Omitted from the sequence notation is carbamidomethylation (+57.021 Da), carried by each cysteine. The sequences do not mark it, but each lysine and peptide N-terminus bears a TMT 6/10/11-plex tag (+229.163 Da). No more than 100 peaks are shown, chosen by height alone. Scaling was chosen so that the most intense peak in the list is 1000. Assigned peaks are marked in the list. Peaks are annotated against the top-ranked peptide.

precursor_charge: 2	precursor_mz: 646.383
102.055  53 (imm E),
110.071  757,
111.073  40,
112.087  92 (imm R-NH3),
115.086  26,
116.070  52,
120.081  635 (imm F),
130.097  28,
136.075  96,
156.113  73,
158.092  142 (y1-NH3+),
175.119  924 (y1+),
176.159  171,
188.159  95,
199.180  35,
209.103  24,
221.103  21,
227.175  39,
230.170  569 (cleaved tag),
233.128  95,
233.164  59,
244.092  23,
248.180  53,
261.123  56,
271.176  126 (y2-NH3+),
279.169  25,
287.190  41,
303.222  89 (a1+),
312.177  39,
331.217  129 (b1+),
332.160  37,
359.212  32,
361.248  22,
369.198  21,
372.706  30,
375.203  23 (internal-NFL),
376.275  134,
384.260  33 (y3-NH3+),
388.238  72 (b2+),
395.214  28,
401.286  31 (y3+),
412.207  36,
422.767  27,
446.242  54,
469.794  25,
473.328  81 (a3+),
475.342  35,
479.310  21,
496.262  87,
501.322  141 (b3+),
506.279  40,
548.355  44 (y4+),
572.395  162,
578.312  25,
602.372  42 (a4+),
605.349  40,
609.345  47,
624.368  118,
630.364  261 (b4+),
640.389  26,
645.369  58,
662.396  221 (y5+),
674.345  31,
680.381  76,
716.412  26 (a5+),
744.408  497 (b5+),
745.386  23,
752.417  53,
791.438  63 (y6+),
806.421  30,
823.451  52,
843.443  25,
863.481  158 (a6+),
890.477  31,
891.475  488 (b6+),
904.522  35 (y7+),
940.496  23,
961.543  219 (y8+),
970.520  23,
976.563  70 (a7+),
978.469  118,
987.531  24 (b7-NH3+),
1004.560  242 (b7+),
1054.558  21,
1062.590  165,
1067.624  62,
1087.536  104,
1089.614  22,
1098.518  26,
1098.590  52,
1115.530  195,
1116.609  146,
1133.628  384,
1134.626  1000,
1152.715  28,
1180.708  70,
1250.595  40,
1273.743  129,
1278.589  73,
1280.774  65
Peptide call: TGLENFLLR [99%]
Mods: only the fixed ones
Chemical formula: C56[13C]4H99N14[15N]O16
Theoretical neutral mass: 1290.7499 Da
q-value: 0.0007
Protein's organism: Nematostella vectensis
Observed mass: 1290.751 Da

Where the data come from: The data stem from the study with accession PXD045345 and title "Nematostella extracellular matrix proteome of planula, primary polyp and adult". This one is from Nematostella vectensis. Enzymatic digestion was performed using trypsin. The instrument used was Q Exactive.